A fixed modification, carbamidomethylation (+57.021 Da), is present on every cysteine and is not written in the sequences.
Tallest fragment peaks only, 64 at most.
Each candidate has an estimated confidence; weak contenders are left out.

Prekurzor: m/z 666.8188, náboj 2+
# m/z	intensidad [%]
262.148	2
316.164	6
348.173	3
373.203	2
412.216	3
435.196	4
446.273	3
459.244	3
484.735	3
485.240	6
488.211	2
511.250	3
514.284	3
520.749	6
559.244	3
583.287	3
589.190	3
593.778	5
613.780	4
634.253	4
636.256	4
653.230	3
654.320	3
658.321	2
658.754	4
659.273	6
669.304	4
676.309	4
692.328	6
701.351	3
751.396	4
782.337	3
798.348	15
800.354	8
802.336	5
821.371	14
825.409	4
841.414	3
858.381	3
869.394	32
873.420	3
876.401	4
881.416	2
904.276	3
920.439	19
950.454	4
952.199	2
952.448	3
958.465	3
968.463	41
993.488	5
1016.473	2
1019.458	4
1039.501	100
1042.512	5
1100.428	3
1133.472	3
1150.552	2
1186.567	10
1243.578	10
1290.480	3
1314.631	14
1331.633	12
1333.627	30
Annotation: 435.196 [b8++], 484.735 [b9++], 511.250 [b10-H2O++], 593.778 [b11++], 613.780 [b12-NH3++], 669.304 [b6], 798.348 [b7], 858.381 [y9-H2O], 869.394 [b8], 876.401 [y9], 950.454 [b9-H2O], 968.463 [b9], 1039.501 [b10], 1186.567 [b11], 1243.578 [b12]
Candidate peptides:
#1 KDVNPDEAVAFGA: 0.99
PTMs: none; Molecular formula: C58H89N15O21; Calculated monoisotopic mass: 1331.6357 Da; Precursor error: -9.5 ppm; Matched intensity: 49%; Cleavages seen: 8 of 12; Organism: Periconia digitata; Precursor neutral mass: 1331.623 Da; Peptide ends: one end was not made by the enzyme

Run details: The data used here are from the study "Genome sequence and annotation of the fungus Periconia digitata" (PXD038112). Biological source: Periconia digitata. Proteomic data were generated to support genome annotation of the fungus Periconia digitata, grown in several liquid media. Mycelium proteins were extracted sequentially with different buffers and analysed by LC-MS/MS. Sample details: strain: Y3 (CNCM I-4278); material: mycelium. Proteolytic enzyme: trypsin. The peptides were measured on timsTOF Pro.